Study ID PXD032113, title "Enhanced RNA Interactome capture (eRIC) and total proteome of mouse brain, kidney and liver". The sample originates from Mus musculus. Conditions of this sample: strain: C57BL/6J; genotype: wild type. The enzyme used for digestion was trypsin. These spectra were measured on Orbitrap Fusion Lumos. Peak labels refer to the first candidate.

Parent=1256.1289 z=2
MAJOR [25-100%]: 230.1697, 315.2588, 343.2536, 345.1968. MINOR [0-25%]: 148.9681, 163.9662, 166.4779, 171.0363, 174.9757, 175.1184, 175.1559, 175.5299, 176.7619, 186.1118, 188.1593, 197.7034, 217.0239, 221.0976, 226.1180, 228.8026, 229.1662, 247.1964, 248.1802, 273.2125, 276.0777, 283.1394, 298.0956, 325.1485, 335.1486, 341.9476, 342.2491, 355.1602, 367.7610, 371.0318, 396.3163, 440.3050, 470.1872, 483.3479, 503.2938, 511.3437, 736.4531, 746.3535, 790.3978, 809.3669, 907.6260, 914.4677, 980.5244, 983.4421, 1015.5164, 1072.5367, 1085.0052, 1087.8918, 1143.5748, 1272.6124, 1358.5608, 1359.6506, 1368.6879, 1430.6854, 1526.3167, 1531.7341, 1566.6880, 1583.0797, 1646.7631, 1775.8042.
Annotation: 175.1184 is y(1); 503.2938 is y(4); 914.4677 is y(8); 1015.5164 is y(9); 1072.5367 is y(10); 1143.5748 is y(11); 1272.6124 is y(12); 1359.6506 is y(13); 1430.6854 is y(14); 1531.7341 is y(15); 1646.7631 is y(16); 1775.8042 is y(17); 1085.0052 is y(21)^2; 343.2536 is b(1); 440.3050 is b(2); 511.3437 is b(3); 736.4531 is b(5); 980.5244 is b(7); 1368.6879 is b(11); 315.2588 is a(1); 483.3479 is a(3); 226.1180 is int PQ; 283.1394 is int PQG; 355.1602 is int PQE; 470.1872 is int PQED; 230.1697 is intact tag
Hits:
* [TMT6plex]-LPAPQEDTASEAGTPQGEVQTR: 99%
Intensity explained: 66%
Backbone bonds with an ion: 15 of 21
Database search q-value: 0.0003
Organism: Mus musculus
Observed mass: 2510.243 Da
Order not shown by the fragments: P4-Q5, P15-E18, V19-T21